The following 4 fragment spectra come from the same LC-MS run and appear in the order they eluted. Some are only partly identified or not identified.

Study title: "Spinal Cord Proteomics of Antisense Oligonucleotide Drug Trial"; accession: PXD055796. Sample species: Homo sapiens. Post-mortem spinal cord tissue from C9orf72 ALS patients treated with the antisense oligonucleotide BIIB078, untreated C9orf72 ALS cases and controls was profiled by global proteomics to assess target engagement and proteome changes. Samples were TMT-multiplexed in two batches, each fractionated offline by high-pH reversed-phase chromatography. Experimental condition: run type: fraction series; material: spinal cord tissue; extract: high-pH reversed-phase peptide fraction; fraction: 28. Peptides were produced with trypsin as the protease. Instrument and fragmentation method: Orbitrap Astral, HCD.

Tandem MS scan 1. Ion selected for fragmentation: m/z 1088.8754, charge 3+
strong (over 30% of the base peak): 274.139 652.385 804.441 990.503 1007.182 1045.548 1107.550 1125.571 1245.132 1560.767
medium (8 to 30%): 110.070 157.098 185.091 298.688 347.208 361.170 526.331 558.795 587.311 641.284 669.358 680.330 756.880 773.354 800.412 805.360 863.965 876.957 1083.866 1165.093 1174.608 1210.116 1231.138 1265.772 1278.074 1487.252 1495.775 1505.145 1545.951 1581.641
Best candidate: no peptide assigned

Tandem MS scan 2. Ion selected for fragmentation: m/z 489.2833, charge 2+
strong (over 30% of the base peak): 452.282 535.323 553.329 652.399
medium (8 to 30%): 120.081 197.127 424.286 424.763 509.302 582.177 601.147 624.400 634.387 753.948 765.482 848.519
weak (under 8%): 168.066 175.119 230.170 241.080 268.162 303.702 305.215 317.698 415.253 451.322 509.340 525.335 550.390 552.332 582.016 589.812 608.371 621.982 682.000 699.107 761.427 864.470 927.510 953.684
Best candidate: (ac)-SPGSGVK(tmtpro)
How sure: very low
Also possible: none close
Annotation:
| m/z | ion |
|---|---|
| 848.52 | y6 |
| 424.76 | y6++ |
| 305.22 | tag ion |
| 451.32 | y1 |
| 550.39 | y2 |

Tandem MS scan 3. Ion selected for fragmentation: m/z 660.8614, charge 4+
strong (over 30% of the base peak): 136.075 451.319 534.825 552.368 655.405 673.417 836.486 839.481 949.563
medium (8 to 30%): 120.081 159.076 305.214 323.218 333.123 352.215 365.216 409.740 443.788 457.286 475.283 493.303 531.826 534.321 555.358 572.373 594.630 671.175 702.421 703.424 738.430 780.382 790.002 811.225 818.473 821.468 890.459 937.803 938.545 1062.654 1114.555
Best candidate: no peptide assigned

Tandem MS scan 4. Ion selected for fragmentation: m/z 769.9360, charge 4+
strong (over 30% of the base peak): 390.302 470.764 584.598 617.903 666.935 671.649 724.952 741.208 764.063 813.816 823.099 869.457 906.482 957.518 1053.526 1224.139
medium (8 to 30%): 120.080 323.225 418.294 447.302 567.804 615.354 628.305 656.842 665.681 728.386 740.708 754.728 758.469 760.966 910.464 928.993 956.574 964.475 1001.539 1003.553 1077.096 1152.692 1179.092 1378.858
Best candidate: (tmtpro)-K(tmtpro)VGILDVDLC(cam)GPSIPRM(ox)LGAQGR
How sure: low
Also possible: none close
Annotation:
| m/z | ion |
|---|---|
| 724.95 | b8++ |
| 617.90 | b6++ |
| 447.30 | b3++ |
| 1001.54 | y9 |